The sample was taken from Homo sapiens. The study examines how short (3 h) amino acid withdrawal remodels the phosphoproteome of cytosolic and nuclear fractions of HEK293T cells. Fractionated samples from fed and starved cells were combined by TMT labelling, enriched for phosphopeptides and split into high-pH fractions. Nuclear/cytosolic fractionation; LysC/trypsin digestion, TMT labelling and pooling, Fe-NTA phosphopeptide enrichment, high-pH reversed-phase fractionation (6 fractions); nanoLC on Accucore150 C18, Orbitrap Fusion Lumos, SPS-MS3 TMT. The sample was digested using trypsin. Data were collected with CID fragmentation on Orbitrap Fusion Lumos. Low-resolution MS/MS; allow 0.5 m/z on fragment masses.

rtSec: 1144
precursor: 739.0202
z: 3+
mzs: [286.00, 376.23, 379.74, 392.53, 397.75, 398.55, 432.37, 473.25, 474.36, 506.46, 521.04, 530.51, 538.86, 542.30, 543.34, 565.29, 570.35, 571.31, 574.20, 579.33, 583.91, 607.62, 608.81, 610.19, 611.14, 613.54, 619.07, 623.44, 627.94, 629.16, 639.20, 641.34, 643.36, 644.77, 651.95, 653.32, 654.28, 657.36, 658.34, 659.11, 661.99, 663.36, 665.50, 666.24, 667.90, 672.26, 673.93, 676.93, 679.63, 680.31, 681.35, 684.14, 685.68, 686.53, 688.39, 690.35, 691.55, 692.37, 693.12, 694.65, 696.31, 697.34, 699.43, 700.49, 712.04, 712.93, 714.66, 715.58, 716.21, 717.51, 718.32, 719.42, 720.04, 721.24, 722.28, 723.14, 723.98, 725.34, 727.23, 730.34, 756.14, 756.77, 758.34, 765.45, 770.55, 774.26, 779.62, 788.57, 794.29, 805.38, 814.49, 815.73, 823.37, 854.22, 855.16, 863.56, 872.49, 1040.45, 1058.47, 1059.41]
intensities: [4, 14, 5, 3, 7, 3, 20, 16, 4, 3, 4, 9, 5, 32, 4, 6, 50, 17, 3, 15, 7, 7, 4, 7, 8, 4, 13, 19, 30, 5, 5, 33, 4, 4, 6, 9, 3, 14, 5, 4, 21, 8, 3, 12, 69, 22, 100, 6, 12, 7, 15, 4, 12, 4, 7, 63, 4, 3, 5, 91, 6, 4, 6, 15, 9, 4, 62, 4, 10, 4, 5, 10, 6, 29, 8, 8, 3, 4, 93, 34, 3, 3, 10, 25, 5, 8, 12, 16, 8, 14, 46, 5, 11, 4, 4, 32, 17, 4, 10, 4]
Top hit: (tmt)-SRS(ph)PGS(ph)PVGEGTGSPPK(tmt)
Confidence in the match: 0.85
Alternatives: (tmt)-S(ph)RSPGS(ph)PVGEGTGSPPK(tmt) (0.10)
Molecular formula: C82[13C]8H151N23[15N]2O35P2
Theoretical neutral mass: 2214.0489 Da
Explained intensity: 27%
Protein: Alpha-adducin (ADD1, P35611)
Location: 353-369
Species: Homo sapiens
Neutral mass: 2214.039 Da
Fragment annotation (first sequence):
376.23: y1 +K(tmt)
570.35: y3 +PP
657.36: y4 +S
872.49: y7 +GTG
627.94: y11^2
788.57: y14^2 +PGS(ph)
794.29: b5
672.26: b10^2
542.30: b3-H3PO4
432.37: b6-H3PO4^2
623.44: b10-H3PO4^2
663.36: b10-H2O^2
651.95: b11-H3PO4^2
774.26: b14-H3PO4^2
814.49: b14-H2O^2
473.25: b2 or y2
579.33: b8^2 or y10^2
823.37: b14^2 or b15-H3PO4^2
1058.47: b7 or y9
543.34: b3-H3PO4 iso1
571.31: y3 iso1
658.34: y4 iso1